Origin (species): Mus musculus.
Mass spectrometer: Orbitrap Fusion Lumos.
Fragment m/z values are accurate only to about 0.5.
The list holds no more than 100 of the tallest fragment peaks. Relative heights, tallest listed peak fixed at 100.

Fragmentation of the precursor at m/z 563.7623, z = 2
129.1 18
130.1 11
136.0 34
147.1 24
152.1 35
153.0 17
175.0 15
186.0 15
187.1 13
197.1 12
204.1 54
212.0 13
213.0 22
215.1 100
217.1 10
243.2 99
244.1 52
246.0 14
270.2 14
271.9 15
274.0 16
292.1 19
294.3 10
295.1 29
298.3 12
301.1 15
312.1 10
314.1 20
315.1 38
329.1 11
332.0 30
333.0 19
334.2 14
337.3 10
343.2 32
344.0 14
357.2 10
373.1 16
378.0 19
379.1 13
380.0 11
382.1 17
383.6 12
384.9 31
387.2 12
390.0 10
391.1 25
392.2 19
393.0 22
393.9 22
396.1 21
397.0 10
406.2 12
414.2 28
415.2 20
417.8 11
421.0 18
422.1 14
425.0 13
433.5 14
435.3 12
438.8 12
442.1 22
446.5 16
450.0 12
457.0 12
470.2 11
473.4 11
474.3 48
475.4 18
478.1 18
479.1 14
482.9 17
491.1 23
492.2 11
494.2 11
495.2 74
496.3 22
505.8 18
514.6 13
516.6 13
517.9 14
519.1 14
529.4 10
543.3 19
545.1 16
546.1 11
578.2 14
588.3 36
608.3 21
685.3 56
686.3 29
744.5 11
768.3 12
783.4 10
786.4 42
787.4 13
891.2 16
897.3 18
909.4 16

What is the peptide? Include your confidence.
LETPNT(ph)FPK
Confidence: almost certain

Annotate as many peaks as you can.
147.1 → y1
215.1 → a2
243.2 → b2
343.2 → y6-H3PO4++
391.1 → y3
474.3 → y4-H3PO4
475.4 → y4-H3PO4 13C
588.3 → y5-H3PO4
685.3 → y6-H3PO4
686.3 → y5
783.4 → y6
786.4 → y7-H3PO4
787.4 → y7-H3PO4 13C